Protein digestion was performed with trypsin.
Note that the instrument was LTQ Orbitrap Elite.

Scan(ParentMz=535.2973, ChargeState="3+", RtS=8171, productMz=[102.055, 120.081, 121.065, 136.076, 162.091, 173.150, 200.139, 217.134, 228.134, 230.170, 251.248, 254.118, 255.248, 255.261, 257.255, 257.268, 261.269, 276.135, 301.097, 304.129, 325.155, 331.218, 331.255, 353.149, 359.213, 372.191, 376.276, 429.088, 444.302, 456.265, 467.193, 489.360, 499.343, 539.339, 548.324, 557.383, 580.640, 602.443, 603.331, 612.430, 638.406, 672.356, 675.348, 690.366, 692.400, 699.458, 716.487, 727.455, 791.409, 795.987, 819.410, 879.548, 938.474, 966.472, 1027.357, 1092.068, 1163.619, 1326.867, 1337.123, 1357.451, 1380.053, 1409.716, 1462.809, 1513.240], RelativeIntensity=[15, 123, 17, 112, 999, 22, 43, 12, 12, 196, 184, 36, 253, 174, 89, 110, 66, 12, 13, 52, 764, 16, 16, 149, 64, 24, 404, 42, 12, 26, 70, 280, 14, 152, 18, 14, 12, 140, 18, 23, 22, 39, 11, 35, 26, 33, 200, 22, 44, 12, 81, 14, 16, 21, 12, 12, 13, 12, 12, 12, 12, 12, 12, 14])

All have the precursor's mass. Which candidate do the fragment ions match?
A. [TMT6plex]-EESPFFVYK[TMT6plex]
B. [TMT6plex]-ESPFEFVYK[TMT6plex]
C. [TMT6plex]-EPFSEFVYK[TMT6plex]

Choice C ([TMT6plex]-EPFSEFVYK[TMT6plex]). How many b and y ions does each candidate match? 6 for A, 7 for B and 9 for C.

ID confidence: 99%
Fragment ions: imm E at 102.055; imm F at 120.081; imm Y at 136.076; tag ion at 230.170; a1+ at 331.218; b1+ at 359.213; y1+ at 376.276; b2+ at 456.265; y2+ at 539.339; b3+ at 603.331; y3+ at 638.406; b4-H2O+ at 672.356; b4+ at 690.366; a5+ at 791.409; b5+ at 819.410; b6+ at 966.472